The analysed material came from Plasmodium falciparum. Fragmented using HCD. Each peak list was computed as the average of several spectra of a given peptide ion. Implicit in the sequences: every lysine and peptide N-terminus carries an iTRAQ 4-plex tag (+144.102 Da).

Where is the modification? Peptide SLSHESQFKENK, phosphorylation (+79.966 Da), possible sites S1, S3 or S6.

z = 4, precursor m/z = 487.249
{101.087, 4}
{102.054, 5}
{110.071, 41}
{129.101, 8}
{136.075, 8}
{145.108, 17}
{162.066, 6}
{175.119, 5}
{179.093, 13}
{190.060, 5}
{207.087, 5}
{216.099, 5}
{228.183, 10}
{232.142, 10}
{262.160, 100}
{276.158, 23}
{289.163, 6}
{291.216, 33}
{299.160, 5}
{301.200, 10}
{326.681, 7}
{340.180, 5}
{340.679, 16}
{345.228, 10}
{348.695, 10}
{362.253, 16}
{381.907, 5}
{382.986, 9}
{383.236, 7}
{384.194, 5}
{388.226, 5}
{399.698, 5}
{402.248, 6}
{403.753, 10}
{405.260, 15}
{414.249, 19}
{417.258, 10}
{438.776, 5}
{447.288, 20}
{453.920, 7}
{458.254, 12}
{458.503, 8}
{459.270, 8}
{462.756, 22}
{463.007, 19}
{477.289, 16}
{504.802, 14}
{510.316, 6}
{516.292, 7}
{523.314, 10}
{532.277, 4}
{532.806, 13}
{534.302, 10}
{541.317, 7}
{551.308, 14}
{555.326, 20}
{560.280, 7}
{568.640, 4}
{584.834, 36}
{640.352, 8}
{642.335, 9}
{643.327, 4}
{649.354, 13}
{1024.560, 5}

Localized to S3: SLS(ph)HESQFKENK. S3 accounts for b1 at 232.142 and b2 at 345.228, which S1 cannot do. S3 fits y7^2 at 584.834 and y8^2 at 649.354; the alternative, S6, fails to.

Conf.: 0.98
Ions assigned: 291.216 y1, 405.260 y2, 534.302 y3, 403.753 y4^2, 477.289 y5^2, 541.317 y6^2, 584.834 y7^2, 649.354 y8^2, 232.142 b1, 345.228 b2, 516.292 y3-H2O, 532.806 y6-NH3^2, 640.352 y8-H2O^2, 414.249 b3-H3PO4, 551.308 b4-H3PO4, 276.158 b4-H3PO4^2, 340.679 b5-H3PO4^2, 384.194 b6-H3PO4^2, 462.756 prec-H3PO4^4, 216.099 int SQ, 402.248 int KE, 102.054 immonium E, 110.071 immonium H, 145.108 tag ion, 463.007 prec-H3PO4^4 iso1